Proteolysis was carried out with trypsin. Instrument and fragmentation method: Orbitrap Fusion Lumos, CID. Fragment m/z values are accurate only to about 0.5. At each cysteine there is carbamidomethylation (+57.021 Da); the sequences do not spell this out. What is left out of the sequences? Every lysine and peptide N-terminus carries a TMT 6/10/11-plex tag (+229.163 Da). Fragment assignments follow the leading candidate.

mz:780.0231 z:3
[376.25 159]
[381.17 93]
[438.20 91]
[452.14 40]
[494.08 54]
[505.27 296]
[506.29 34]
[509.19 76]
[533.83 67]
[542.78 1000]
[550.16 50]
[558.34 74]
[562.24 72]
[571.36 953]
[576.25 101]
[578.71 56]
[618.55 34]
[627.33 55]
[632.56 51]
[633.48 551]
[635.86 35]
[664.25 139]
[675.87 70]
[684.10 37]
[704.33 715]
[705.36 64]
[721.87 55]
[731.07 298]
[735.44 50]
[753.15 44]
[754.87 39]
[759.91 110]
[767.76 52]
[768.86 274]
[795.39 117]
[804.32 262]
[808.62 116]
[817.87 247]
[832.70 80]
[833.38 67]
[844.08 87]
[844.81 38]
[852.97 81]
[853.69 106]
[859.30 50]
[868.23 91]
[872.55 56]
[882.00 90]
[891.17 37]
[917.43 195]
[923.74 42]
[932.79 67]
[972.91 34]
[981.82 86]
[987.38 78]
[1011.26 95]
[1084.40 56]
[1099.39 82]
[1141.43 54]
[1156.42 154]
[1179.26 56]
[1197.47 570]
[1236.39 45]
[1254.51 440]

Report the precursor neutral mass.
Taking the proton mass 1.00728 off the m/z and then multiplying by 3 gives 2337.047 Da.

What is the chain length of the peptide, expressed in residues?
21 residues in total.

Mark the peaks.
542.78 (y9(2+)), 571.36 (y10(2+)), 704.33 (y5), 1197.47 (b11), 633.48 (y4), 1254.51 (b12), 505.27 (y2), 768.86 (b16-H3PO4(2+)), 804.32 (b17-H3PO4(2+)), 817.87 (b16(2+)), 917.43 (b19(2+)), 376.25 (y1), 1156.42 (b12-H3PO4), 664.25 (y12(2+)), 576.25 (y3), 1011.26 (b9), 868.23 (b19-H3PO4(2+) or a8), 882.00 (b18(2+) or y17-H2O(2+)), 981.82 (b20(2+) or y19-H2O(2+)), 1099.39 (b11-H3PO4), 987.38 (y8), 675.87 (b14-H3PO4(2+)), 833.38 (y6), 932.79 (b20-H3PO4(2+)), 705.36 (y5 13C), 1084.40 (y9), 578.71 (b12-H3PO4(2+)), 721.87 (y13(2+)), 1141.43 (y10), 550.16 (b11-H3PO4(2+)), 1236.39 (b12-H2O), 635.86 (y11(2+)), 506.29 (y2 13C)

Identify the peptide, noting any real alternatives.
- GAAEGS[+79.9663]GGDGEGPPGEAGAEK: 0.99

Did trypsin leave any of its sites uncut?
None present.

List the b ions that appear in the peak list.
b9, b11, b12, b16 and b19.